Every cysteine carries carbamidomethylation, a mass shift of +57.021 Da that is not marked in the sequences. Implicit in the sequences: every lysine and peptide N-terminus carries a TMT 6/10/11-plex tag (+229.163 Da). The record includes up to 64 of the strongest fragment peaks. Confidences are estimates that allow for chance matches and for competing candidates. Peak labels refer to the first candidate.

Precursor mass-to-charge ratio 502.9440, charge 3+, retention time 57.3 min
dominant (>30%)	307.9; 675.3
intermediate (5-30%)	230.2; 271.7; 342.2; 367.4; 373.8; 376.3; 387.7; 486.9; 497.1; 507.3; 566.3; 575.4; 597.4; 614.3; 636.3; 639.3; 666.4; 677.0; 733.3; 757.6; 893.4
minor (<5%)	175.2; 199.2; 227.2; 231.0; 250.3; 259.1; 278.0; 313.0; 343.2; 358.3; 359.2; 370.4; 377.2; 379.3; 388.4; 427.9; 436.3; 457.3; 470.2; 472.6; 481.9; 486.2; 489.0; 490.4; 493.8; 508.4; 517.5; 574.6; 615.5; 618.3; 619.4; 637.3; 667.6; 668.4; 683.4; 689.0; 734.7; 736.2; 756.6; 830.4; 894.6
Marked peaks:
* 307.9 = b3(2+)
* 376.3 = y1
* 733.3 = y4
* 387.7 = b4(2+)
* 893.4 = y5
* 497.1 = p-H2O(3+)
* 614.3 = b3
* 507.3 = y2
* 367.4 = y4(2+)
* 597.4 = b3-NH3
* 636.3 = y3
* 566.3 = b7(2+)
* 618.3 = y3-H2O
* 250.3 = b2(2+)
* 436.3 = b5(2+)
* 377.2 = y1 M+1
* 508.4 = y2 M+1
* 615.5 = b3 M+1
* 619.4 = y3-H2O M+1
* 637.3 = y3 M+1
Putative peptide: LRDCPEMK [0.99]
Modified residues: only the fixed ones; Share of listed intensity explained: 34%; Backbone bonds with an ion: 6 of 7; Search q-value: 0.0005; Protein's organism: Paratrimastix pyriformis

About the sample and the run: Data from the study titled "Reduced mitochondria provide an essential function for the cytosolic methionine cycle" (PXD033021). Organism: Paratrimastix pyriformis. Sample conditions: material: cells; tmt channels: differential centrifugation subcellular fractions (LOPIT). Digested with trypsin. Fragmentation was carried out by CID, with Orbitrap Fusion as the instrument. Fragment masses are of low resolution, good to about 0.5 m/z.